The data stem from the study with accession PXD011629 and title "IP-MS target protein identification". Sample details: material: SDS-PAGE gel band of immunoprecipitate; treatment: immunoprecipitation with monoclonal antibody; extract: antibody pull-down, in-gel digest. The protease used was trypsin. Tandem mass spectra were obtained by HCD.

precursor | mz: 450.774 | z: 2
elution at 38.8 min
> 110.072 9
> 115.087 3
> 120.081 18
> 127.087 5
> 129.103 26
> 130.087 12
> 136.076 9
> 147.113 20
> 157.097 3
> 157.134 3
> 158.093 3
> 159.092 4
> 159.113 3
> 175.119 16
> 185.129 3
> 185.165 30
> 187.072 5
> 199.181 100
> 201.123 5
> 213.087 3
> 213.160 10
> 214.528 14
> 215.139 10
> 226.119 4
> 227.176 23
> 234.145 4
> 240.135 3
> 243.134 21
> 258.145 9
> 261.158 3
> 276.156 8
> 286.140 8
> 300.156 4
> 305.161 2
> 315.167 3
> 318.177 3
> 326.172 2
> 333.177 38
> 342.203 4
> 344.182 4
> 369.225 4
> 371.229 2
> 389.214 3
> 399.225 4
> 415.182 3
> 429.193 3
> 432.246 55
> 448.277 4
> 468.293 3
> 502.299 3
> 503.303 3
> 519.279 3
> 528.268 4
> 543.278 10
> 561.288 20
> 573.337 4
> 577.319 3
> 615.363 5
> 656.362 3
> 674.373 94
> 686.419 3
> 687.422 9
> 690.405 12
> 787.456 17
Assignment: LILEVGEK
Probability correct: 99%
PTMs: none | Calculated mass: 899.5328 Da | Bond coverage: 7 of 7 | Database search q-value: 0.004 | Order not shown by the fragments: none
Explained peaks: 129.103 (y1-H2O), 130.087 (y1-NH3), 147.113 (y1), 157.097 (int. VG), 187.072 (int. GE), 199.181 (a2), 215.139 (int. LE-CO), 227.176 (b2), 243.134 (int. LE), 258.145 (y2-H2O), 276.156 (y2), 286.140 (int. EVG), 315.167 (y3-H2O), 333.177 (y3), 342.203 (int. LEV), 399.225 (int. LEVG), 415.182 (int. EVGE), 432.246 (y4), 543.278 (y5-H2O), 561.288 (y5), 656.362 (y6-H2O), 674.373 (y6), 787.456 (y7)